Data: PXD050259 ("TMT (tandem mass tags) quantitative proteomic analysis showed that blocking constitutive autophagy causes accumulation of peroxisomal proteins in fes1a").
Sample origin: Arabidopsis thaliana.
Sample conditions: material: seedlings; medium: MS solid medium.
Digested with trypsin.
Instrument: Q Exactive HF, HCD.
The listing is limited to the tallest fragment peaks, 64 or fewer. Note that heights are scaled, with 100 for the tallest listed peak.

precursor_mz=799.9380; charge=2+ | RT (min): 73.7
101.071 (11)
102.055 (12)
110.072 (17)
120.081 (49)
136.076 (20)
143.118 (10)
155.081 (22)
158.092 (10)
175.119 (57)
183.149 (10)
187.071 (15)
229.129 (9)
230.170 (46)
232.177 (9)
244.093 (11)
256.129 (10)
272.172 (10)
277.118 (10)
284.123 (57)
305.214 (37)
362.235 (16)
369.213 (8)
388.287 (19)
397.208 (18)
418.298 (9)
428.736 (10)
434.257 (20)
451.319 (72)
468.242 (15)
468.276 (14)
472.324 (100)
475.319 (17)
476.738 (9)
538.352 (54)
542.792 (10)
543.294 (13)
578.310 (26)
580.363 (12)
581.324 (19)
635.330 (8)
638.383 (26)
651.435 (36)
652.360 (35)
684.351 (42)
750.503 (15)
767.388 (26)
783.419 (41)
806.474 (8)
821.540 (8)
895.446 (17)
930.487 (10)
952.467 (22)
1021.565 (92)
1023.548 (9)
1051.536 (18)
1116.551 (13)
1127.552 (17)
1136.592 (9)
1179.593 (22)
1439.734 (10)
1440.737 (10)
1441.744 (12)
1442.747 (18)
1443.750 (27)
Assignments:
136.076	imm Y
158.092	y1-NH3
175.119	y1
229.129	y2-NH3
305.214	tag ion
362.235	b1
472.324	y4
578.310	b3
635.330	b4
1021.565	y9
1127.552	b8
1136.592	y10
Proposed peptide: (tmtpro)-GTN(deam)GYTLDILAR (near certain)
Theoretical neutral mass: 1597.8636 Da
Precursor mass error: -1.4 ppm
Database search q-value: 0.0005
From protein: Aminopeptidase P1 (APP1, F4JQH3)
Position in protein: 487-498
Observed mass: 1597.861 Da